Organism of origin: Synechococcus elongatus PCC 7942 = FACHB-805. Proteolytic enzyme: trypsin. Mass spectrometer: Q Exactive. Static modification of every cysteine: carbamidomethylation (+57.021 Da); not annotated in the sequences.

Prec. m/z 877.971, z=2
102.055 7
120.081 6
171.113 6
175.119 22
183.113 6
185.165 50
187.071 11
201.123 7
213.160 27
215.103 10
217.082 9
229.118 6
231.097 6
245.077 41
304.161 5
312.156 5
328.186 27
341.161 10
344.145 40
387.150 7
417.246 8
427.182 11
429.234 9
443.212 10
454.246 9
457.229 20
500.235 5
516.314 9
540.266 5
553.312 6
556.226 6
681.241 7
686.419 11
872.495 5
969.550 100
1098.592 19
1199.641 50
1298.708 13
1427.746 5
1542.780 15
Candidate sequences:
#1 IVDEVTEPWGIVIER, probability 99%
PTMs: none; Molecular formula: C80H127N19O25; Calculated mass: 1753.9251 Da; Share of listed intensity explained: 90%; Cleavage: one end was not made by the enzyme
What each peak is:
102.055 → immonium E
171.113 → GI internal
175.119 → y1
183.113 → VT-H2O internal
185.165 → a2
201.123 → VT internal
213.160 → b2
215.103 → VD internal
217.082 → DE-CO internal
229.118 → EV internal
231.097 → TE internal
245.077 → DE internal
304.161 → y2
328.186 → b3
341.161 → PWG internal
344.145 → VDE internal
417.246 → y3
429.234 → a4
443.212 → VDEV internal
454.246 → PWGI internal
457.229 → b4
516.314 → y4
553.312 → PWGIV internal
686.419 → y6
872.495 → y7
969.550 → y8
1098.592 → y9
1199.641 → y10
1298.708 → y11
1427.746 → y12
1542.780 → y13